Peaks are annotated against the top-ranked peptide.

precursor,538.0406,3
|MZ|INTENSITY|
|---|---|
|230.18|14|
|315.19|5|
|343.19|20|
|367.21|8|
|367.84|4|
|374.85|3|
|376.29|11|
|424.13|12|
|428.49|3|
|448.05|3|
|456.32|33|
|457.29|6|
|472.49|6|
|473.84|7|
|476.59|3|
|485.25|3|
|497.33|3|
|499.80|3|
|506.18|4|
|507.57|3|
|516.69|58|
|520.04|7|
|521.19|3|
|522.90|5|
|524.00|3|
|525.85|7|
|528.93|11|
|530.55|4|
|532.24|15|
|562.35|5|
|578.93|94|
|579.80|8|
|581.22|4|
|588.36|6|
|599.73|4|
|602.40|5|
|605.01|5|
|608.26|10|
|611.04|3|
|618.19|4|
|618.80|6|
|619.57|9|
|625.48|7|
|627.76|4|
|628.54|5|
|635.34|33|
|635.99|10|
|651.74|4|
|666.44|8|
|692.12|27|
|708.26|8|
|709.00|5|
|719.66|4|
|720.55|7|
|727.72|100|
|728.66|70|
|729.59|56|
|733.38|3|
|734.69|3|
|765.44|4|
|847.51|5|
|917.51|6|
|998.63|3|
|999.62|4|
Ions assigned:
376.29  y(1)+ +K(tmt)
733.38  y(2)+ +K(tmt)
847.51  y(3)+ +N
473.84  y(4)++ +V
530.55  y(5)++ +L
578.93  y(6)++ +P
635.34  y(7)++ +L
343.19  b(1)+ +(tmt)-L
456.32  b(2)+ +L
666.44  b(4)+ +PL
765.44  b(5)+ +V
315.19  a(1)+
424.13  y(7)+++ or y(3)++
532.24  precursor-H2O+++
457.29  b(2)+ 13C
Sequence: (tmt)-LLPLVNK(tmt)K(tmt) (99%)
PTMs: a TMT 6/10/11-plex tag on the N-terminus, a TMT 6/10/11-plex tag on K7 and a TMT 6/10/11-plex tag on K8; Calculated monoisotopic mass: 1611.1056 Da; Share of listed intensity explained: 32%; Backbone bonds with an ion: 7 of 7; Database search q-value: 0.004; Measured neutral mass: 1611.100 Da

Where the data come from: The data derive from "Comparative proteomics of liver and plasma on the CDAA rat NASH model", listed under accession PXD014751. The sample material stems from Rattus norvegicus. Experimental condition: strain: Han Wistar (RjHan:WI); time: 12 weeks on diet; diet: CDAA and CSAA animals mixed in one TMT plex. Enzymatic digestion was performed using trypsin. Note that the data were acquired on Orbitrap Fusion Lumos with CID fragmentation. Fragment m/z values are accurate only to about 0.5.